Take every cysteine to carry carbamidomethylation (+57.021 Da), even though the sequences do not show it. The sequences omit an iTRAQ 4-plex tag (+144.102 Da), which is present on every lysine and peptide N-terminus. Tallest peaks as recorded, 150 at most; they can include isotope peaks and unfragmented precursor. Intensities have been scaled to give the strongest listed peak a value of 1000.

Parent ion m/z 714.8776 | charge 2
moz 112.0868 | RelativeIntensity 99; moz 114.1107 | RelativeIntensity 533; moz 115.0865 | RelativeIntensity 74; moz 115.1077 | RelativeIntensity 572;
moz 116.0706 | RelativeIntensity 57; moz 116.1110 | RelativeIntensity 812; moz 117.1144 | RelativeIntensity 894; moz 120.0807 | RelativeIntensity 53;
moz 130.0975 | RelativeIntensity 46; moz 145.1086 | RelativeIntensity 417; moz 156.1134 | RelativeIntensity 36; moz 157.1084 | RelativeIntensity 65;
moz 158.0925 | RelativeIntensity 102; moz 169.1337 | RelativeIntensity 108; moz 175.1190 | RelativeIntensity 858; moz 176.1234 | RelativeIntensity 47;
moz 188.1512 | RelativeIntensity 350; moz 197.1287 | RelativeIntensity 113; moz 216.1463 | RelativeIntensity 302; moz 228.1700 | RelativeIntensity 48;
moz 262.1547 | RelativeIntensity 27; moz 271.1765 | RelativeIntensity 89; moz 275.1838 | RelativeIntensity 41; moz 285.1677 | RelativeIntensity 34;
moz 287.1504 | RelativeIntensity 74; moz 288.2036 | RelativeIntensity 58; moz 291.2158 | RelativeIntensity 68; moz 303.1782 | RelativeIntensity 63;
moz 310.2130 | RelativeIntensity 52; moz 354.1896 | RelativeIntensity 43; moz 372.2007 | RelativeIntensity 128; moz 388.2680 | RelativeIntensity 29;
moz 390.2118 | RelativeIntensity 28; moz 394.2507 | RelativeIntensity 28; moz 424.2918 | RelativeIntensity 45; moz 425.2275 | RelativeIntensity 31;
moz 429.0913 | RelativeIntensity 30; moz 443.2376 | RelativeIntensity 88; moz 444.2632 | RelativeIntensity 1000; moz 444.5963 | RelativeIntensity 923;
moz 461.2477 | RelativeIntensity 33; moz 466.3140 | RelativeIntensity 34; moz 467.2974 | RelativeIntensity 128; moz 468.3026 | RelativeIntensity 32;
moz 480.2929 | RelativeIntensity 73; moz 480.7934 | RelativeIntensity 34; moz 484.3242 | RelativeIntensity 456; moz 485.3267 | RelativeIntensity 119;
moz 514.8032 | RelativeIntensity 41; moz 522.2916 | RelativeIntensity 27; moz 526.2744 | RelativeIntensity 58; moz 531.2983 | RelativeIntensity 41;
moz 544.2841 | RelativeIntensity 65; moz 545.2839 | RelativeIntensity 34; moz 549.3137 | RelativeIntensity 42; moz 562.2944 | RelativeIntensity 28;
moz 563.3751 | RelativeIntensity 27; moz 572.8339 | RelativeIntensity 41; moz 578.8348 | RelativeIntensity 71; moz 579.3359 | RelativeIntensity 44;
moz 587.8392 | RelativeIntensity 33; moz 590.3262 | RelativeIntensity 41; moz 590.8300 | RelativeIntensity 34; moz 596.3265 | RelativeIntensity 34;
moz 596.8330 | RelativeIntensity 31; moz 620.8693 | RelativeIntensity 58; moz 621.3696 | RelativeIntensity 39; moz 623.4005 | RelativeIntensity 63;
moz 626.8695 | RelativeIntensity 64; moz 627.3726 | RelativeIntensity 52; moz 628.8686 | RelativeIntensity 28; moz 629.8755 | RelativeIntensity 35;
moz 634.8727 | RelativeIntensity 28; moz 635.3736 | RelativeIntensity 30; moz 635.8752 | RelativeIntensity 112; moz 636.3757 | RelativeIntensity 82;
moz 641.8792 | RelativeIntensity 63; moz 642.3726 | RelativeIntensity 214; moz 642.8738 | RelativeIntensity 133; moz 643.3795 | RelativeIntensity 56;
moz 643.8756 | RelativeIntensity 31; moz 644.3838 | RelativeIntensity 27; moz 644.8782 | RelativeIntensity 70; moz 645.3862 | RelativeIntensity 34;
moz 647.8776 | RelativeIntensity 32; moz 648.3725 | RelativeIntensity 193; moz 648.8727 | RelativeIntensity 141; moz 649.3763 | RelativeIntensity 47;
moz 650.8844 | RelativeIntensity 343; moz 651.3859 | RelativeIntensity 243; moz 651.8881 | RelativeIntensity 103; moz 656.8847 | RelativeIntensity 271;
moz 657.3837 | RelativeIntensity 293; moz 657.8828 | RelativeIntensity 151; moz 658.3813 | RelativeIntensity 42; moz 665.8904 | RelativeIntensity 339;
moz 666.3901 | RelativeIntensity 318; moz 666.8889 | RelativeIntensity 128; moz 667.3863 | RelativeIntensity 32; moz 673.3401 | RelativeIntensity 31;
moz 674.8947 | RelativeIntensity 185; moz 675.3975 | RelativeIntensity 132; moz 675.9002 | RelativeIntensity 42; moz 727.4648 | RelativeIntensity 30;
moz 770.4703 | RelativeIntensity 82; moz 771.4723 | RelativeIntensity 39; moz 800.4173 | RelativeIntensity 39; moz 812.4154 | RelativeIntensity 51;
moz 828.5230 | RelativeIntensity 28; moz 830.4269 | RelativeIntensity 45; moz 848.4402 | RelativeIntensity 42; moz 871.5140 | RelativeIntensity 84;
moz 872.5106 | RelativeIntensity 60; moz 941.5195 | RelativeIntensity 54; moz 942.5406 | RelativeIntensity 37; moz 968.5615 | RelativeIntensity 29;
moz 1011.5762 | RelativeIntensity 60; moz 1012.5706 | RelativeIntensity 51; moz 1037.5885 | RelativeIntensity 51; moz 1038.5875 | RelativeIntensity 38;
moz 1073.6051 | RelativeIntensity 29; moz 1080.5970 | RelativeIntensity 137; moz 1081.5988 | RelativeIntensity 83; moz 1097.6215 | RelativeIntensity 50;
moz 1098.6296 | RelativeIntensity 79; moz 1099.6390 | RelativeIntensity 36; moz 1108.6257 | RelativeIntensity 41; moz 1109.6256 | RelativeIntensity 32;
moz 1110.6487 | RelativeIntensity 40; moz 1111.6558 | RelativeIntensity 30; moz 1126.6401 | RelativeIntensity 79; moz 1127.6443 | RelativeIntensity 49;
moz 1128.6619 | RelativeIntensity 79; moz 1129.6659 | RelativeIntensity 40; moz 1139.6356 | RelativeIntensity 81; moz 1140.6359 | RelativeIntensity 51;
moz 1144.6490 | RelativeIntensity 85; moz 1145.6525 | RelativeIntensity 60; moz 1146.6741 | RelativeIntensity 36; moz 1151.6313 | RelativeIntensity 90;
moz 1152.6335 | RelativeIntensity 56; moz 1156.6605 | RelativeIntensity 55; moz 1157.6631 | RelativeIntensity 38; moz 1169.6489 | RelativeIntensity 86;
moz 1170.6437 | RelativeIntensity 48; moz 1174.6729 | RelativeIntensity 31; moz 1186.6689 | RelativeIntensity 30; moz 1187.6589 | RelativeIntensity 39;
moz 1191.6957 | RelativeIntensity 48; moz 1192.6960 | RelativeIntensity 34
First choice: ASS(ph)ATFRPVIR, probability 80%; else ASSAT(ph)FRPVIR, probability 15%
Localization is not certain.
Protein match: Centrosomal protein of 170 kDa protein B (CEP170B, Q9Y4F5)
Residues: 603-613
Species: Homo sapiens
Peak annotations (top candidate):
  112.0868 imm R-NH3
  114.1107 reporter ion
  115.1077 reporter ion
  116.1110 reporter ion
  117.1144 reporter ion
  120.0807 imm F
  145.1086 whole tag
  157.1084 y1-H2O
  158.0925 y1-NH3
  175.1190 y1
  176.1234 y1 13C
  188.1512 a1
  216.1463 b1
  271.1765 y2-NH3
  275.1838 a2
  285.1677 b2-H2O
  288.2036 y2
  303.1782 b2
  310.2130 internal-PVI
  372.2007 b3-H3PO4
  394.2507 y6++
  443.2376 b4-H3PO4
  466.3140 y4-H2O
  467.2974 y4-NH3
  468.3026 y4-NH3 13C
  480.2929 y8++
  480.7934 y8++ 13C
  484.3242 y4
  485.3267 y4 13C
  514.8032 y9-H3PO4++
  522.2916 b9-H3PO4++
  544.2841 b5-H3PO4
  545.2839 b5-H3PO4 13C
  578.8348 b10-H3PO4++
  579.3359 b10-H3PO4++ 13C
  623.4005 y5-NH3
  665.8904 precursor-H3PO4++
  666.3901 precursor-H3PO4++ 13C
  666.8889 precursor-H3PO4++ 13C2
  667.3863 precursor-H3PO4++ 13C3
  770.4703 y6-NH3
  771.4723 y6-NH3 13C
  871.5140 y7-NH3
  872.5106 y7-NH3 13C
  1156.6605 b10-H3PO4
  1157.6631 b10-H3PO4 13C

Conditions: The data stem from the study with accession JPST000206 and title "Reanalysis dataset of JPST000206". Taxon: Homo sapiens. Recorded for this sample: strain: HCT116; material: cells; extract: IMAC phosphopeptide enrichment; itraq mix: metastatic clone (116, 117) and non-metastatic parent clone (114, 115). Protease: trypsin. Mass spectrometer: LTQ Orbitrap Velos.